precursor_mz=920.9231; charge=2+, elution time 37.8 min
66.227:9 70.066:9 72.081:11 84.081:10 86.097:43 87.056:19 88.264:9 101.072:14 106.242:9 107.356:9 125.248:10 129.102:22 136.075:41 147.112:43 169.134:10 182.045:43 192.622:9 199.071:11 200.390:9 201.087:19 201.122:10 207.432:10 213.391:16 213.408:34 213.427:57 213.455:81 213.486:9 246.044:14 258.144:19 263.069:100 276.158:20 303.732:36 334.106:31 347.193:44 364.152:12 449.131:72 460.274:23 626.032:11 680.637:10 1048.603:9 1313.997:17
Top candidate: DM[Oxidation]ADLQSQGQYQLAEK
Confidence in the match: good, 90%
Modifications: oxidation on M2 | Calculated mass: 1839.8309 Da | Matched intensity: 51% | Backbone bonds with an ion: 7 of 15 | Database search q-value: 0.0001 | Residues whose order the peaks leave open: D1-M2, L5-Q12
What each peak is: 84.081 (K-NH3 immonium), 86.097 (L/I immonium), 101.072 (Q immonium), 129.102 (y1-H2O), 136.075 (Y immonium), 147.112 (y1), 199.071 (b2-CH4SO), 201.087 (internal-AE), 258.144 (y2-H2O), 263.069 (b2), 276.158 (y2), 334.106 (b3), 347.193 (y3), 449.131 (b4), 460.274 (y4)

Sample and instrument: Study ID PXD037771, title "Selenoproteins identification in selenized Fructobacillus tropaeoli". The specimen is from Fructobacillus tropaeoli. Experimental condition: strain: CRL 2034; material: cell-free extract; medium: MRSf; time: 24 h growth; extract: size-exclusion chromatography selenium peak fraction, trypsin digest. Digestion enzyme: trypsin. Fragmentation by HCD; spectra measured on Q Exactive HF.